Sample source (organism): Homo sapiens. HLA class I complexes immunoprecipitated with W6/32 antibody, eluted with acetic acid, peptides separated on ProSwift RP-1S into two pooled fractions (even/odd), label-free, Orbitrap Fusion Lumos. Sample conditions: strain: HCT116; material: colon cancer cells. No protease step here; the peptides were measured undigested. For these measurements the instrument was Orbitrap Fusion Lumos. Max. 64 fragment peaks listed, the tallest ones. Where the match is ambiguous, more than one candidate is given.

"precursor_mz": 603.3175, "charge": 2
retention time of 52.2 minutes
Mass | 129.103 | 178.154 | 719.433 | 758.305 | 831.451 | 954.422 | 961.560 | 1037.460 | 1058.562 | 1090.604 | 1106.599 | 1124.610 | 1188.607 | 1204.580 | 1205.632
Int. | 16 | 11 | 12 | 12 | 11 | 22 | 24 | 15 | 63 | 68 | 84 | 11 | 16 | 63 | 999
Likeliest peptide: DELEGRRIAF (very likely)
Mods: none
Calculated mass: 1204.6200 Da
Intensity explained: 78%
Protein match: Prolyl 3-hydroxylase OGFOD1 (OGFOD1, Q8N543)
Peak identities: 719.433 [y6], 831.451 [y7-NH3], 961.560 [y8], 1090.604 [y9], 1205.632 [parent]